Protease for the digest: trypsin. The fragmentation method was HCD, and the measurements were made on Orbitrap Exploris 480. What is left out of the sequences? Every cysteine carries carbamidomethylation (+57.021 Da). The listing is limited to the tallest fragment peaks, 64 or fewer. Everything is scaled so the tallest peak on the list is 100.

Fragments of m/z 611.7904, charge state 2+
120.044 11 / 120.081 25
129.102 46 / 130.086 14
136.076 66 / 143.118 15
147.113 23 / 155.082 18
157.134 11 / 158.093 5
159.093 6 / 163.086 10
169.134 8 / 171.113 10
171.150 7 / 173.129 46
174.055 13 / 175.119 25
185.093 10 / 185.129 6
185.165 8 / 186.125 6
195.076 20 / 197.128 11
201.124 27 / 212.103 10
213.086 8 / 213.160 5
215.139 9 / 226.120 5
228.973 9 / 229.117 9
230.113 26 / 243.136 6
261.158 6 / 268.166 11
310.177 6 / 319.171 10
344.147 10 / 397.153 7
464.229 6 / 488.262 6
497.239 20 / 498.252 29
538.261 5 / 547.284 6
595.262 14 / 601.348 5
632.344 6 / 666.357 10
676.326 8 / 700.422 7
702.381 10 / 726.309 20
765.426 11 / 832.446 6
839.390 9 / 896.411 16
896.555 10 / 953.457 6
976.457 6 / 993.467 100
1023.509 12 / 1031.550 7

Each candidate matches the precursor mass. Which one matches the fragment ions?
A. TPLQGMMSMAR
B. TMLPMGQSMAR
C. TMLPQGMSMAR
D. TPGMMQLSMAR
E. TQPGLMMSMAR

Chosen: E (TQPGLMMSMAR).

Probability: 99%
Ion assignments:
ion	m/z
y1-NH3	158.093
y1	175.119
b2-H2O	212.103
b2-NH3	213.086
b2	230.113
int. PGL	268.166
y4	464.229
y9++	497.239
y5	595.262
y6	726.309
y7	839.390
y8	896.411
y9-NH3	976.457
y9	993.467